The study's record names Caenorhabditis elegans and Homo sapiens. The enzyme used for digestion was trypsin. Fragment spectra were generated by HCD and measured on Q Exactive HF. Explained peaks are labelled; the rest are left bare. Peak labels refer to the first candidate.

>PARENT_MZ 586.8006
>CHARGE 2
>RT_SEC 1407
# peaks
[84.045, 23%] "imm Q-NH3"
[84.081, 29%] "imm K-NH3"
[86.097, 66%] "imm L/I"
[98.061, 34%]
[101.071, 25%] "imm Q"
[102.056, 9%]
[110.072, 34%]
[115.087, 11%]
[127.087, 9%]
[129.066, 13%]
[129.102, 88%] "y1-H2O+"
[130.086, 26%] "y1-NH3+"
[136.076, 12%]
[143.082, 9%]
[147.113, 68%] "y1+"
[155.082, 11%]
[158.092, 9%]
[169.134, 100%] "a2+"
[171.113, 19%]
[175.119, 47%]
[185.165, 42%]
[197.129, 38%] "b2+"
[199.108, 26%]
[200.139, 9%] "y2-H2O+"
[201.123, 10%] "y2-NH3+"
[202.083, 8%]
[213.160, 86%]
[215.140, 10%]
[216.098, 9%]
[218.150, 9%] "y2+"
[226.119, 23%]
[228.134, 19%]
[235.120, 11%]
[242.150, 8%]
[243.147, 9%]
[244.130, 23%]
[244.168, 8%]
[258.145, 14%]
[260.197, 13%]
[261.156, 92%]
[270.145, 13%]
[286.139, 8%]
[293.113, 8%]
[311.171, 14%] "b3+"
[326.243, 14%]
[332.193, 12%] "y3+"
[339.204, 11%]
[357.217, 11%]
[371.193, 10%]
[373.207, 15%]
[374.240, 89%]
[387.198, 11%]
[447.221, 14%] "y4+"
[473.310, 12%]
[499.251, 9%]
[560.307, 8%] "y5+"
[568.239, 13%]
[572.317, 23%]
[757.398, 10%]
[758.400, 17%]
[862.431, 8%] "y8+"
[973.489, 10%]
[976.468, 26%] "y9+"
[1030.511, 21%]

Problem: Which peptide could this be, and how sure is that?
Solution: PVNSSQIDNAK [99%]

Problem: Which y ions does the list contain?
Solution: y1, y2, y3, y4, y5, y8 and y9.

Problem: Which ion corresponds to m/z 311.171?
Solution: The peak at m/z 311.171 is assigned to b3+, which represents the first 3 residues (PVN), charge 1+.

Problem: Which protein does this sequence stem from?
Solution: DUF3444 domain-containing protein (C06B3.6, Q17705, Caenorhabditis elegans), residues 107 to 117.